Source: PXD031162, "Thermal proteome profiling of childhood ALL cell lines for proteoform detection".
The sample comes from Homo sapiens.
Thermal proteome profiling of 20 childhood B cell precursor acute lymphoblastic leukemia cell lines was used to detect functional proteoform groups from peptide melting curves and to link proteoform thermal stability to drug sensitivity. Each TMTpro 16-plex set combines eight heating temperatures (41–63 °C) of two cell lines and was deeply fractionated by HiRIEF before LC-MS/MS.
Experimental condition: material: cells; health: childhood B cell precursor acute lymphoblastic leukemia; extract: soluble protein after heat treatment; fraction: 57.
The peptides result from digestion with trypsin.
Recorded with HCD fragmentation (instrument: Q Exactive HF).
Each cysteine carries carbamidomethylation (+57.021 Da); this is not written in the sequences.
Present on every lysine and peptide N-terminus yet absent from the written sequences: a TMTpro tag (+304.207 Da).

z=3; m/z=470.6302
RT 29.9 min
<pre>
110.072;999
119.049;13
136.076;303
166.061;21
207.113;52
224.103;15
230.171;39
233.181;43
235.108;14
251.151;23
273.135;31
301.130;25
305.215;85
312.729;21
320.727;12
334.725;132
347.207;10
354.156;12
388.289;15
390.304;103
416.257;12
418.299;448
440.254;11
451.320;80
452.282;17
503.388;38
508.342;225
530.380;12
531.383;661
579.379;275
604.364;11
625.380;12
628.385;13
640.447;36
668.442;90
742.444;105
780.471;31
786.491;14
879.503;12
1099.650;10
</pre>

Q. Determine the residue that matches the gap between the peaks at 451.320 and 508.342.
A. The spacing comes out at 57.022. That corresponds to glycine (G), residue mass 57.021.

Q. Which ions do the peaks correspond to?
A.
451.320	y1 +K
508.342	y2 +G
579.379	y3 +A
742.444	y4 +Y
879.503	y5 +H
440.254	y5^2+
418.299	b1 +I
531.383	b2 +I
668.442	b3 +H
334.725	b3^2+
416.257	b4^2+ +Y
390.304	a1
503.388	a2
640.447	a3
207.113	YA-CO internal
235.108	YA internal
251.151	IH internal
273.135	HY-CO internal
301.130	HY internal
110.072	H immonium
136.076	Y immonium
305.215	intact tag

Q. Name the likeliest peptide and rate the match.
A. IIHYAGK (99%)

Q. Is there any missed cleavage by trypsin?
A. None were missed.

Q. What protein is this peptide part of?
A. Myosin-10 (MYH10, P35580), residues 577 to 583; the same sequence is also encoded elsewhere (other genes: 2).